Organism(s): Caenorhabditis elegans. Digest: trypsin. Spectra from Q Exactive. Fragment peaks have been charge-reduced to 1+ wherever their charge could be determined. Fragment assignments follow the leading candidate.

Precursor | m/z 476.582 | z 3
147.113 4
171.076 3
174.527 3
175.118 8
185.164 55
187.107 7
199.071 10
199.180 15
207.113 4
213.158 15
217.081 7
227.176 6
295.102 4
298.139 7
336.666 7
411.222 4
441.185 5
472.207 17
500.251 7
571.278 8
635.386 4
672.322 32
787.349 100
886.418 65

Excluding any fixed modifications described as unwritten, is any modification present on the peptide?
Yes, record carbamidomethylation on C10.

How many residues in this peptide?
12 residues long.

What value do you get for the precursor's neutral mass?
1426.724 Da; that is (m/z − 1.00728) times 3.

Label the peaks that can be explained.
- y1+ +R, 175.118
- y3+ +C[+57.0215]H, 472.207
- y4+ +V, 571.278
- y5+ +T, 672.322
- y5++, 336.666
- y6+ +D, 787.349
- y7+ +V, 886.418
- y8++ +L, 500.251
- b2+ +ES, 217.081
- b2-H2O+, 199.071
- b3-H2O+, 298.139
- b4-H2O+, 411.222
- int(VI-CO), 185.164
- int(SV), 187.107
- int(IL-CO), 199.180
- int(VI), 213.158
- int(IL), 227.176

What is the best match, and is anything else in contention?
ESVILVDTVC[+57.0215]HR
Chance of being right: 0.99

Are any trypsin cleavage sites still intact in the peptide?
Zero.

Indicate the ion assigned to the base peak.
m/z 787.349 is y6+: the last 6 residues (DTVCHR), charge 1+.

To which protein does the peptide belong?
WD_REPEATS_REGION domain-containing protein (CELE_Y45F10D.7, O62477), residues 567 to 578.

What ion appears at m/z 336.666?
What appears at m/z 336.666 is y5++, namely the last 5 residues (TVCHR), charge 2+.